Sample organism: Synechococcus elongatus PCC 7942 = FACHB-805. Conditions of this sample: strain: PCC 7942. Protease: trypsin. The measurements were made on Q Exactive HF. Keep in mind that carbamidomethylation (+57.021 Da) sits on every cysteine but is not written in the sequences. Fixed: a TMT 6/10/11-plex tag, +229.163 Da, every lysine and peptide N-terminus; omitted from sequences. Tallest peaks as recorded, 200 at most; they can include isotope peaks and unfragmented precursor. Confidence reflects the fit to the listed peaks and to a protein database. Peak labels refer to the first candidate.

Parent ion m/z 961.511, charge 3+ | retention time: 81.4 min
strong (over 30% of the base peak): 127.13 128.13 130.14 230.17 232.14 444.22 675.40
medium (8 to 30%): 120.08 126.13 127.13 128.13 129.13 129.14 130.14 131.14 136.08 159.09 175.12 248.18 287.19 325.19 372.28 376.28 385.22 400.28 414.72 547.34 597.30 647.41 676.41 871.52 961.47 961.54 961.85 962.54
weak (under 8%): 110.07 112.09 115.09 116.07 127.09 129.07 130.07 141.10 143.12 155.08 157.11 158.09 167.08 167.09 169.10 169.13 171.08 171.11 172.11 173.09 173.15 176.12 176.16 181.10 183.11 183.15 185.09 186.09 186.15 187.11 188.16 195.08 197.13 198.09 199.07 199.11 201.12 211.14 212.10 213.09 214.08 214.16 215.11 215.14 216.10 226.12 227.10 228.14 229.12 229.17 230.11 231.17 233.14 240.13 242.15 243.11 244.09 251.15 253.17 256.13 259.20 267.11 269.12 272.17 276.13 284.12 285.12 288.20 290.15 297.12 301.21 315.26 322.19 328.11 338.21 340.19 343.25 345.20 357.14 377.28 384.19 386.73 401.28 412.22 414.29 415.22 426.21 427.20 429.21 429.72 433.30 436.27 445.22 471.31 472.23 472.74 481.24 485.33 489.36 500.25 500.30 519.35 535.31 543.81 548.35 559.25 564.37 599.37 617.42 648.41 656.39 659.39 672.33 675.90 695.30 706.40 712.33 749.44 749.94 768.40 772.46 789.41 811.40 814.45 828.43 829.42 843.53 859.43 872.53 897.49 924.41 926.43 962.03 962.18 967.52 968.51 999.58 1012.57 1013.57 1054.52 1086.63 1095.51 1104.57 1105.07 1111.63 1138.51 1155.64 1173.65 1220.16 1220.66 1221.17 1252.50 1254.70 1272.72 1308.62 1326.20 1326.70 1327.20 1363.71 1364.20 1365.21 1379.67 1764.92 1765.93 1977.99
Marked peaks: 175.12 y1; 232.14 y2; 444.22 y4; 559.25 y5; 828.43 y7; 414.72 y7++; 472.23 y8++; 1104.57 y21++; 287.19 b1; 400.28 b2; 547.34 b3; 675.40 b4; 772.46 b5; 871.52 b6; 999.58 b7; 1173.65 b9; 1272.72 b10; 1220.16 b21++; 1326.20 b23++; 157.11 y1-H2O; 158.09 y1-NH3; 215.11 y2-NH3; 426.21 y4-H2O; 427.20 y4-NH3; 811.40 y7-NH3; 926.43 y8-NH3; 1138.51 y10-NH3; 1308.62 y12-NH3; 1155.64 b9-H2O; 1254.70 b10-H2O; 259.20 a1; 372.28 a2; 519.35 a3; 647.41 a4; 843.53 a6; 129.07 AG internal; 143.12 GL-CO internal; 155.08 TA-H2O internal; 169.10 SV-H2O internal; 169.13 PV-CO internal; 171.11 GL internal; 173.09 TA internal; 183.15 LP-CO internal; 185.09 PD-CO internal; 187.11 SV internal; 197.13 PV internal; 198.09 QS-H2O internal; 201.12 DL-CO internal; 211.14 LP internal; 212.10 TAG-H2O internal; 213.09 PD internal; 215.14 LT internal; 216.10 QS internal; 226.12 QP internal; 228.14 VQ internal; 229.12 DL internal; 230.11 TAG internal; 242.15 AGL internal; 276.13 FQ internal; 325.19 QPV internal; 328.11 PDD internal; 385.22 DLR internal; 412.22 PVQS internal; 500.25 DDLR internal; 597.30 PDDLR internal; 712.33 PDDLRD internal; 112.09 immonium R-NH3; 120.08 immonium F; 230.17 cleaved tag; 126.13 tag reporter; 127.13 tag reporter; 127.13 tag reporter; 128.13 tag reporter; 128.13 tag reporter; 129.13 tag reporter; 129.14 tag reporter; 130.14 tag reporter; 130.14 tag reporter; 131.14 tag reporter; 176.12 y1 M+1; 231.17 cleaved tag M+1; 233.14 y2 M+1; 401.28 b2 M+1; 415.22 y7++ M+1; 445.22 y4 M+1; 472.74 y8++ M+1; 548.35 b3 M+1; 648.41 a4 M+1; 676.41 b4 M+1; 872.53 b6 M+1; 1105.07 y21++ M+1; 1220.66 b21++ M+1; 1221.17 b21++ M+2; 1326.70 b23++ M+1; 1327.20 b23++ M+2
Top hit: GLFQPVQSSVLTAGLPDDLRDPDGR (very high, 99%)
Elemental formula: C123[13C]4H205N34[15N]O41; Intensity explained: 71%; Bonds covered: 15 of 24; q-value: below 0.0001; Protein: Iron transport system substrate-binding protein (Synpcc7942_1409, Q31ND0); Residues: 98-122